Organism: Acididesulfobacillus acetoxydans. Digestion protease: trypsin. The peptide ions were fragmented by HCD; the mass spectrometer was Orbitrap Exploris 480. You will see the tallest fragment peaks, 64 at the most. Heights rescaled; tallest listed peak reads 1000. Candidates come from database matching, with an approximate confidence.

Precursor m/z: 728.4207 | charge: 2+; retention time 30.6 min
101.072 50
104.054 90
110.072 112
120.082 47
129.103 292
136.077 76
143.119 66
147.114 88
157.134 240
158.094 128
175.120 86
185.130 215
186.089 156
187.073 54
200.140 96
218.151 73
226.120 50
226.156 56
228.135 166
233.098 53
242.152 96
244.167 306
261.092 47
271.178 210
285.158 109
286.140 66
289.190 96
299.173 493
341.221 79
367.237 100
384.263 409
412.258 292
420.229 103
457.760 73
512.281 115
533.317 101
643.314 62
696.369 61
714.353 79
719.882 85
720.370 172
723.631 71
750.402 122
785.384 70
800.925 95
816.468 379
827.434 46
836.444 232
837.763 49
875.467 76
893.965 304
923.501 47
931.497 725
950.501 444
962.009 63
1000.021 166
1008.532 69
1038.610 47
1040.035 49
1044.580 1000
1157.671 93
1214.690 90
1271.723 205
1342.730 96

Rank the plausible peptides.
LAGGIIDSPVLMAAK
Chance of being right: 99%

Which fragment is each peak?
147.114 (y1+); 218.151 (y2+); 289.190 (y3+); 420.229 (y4+); 533.317 (y5+); 816.468 (y8+); 931.497 (y9+); 1044.580 (y10+); 1157.671 (y11+); 1214.690 (y12+); 1271.723 (y13+); 1342.730 (y14+); 185.130 (b2+); 242.152 (b3+); 299.173 (b4+); 412.258 (b5+); 129.103 (y1-H2O+); 200.140 (y2-H2O+); 271.178 (y3-H2O+); 157.134 (a2+); 384.263 (a5+); 186.089 (int. AGG); 228.135 (int. GGI); 341.221 (int. GGII); 104.054 (imm(M))

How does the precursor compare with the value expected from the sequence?
Calculation gives m/z 728.4156, hence an error of +7.0 ppm.